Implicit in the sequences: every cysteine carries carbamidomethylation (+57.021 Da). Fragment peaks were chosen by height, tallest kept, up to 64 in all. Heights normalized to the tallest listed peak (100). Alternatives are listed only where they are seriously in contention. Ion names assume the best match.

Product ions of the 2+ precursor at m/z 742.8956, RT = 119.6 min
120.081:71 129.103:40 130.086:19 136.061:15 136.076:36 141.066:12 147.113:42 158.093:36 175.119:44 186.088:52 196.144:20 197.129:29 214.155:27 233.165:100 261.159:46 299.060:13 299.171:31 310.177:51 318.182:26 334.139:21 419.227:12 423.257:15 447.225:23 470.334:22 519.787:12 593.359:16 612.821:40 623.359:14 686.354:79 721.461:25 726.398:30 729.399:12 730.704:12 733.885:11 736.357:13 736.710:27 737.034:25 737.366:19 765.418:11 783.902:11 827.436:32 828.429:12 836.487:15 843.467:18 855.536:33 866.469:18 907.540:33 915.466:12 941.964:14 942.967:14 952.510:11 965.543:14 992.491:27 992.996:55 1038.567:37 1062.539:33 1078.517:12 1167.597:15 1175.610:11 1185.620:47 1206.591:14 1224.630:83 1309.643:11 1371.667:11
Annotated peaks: y1 +K 147.113, y2 +Y 310.177, y3 +I 423.257, y5 +GL 593.359, y6 +K 721.461, y7 +D 836.487, y9 +MA 1038.567, y9++ 519.787, y10 +E 1167.597, y11 +G 1224.630, y11++ 612.821, y12++ +F 686.354, b2 +IF 261.159, b3 +G 318.182, b4 +E 447.225, b10 1062.539, b11 +I 1175.610, y1-H2O 129.103, y1-NH3 130.086, a2 233.165, a4 419.227, prec-H2O++ 733.885, internal FGE 334.139, F immonium 120.081, Y immonium 136.076
Leading candidate: IFGEMADKGLIYK
Posterior probability: 99%
Runners-up: none found
Modified residues: none
Precursor error: +1.5 ppm
Matched intensity: 51%
Cleavages seen: 10 of 12
Order not fixed by the main ion series: M5-A6, G9-L10

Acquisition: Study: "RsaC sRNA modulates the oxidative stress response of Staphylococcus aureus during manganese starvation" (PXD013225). Sample from Staphylococcus aureus. The digestion used trypsin.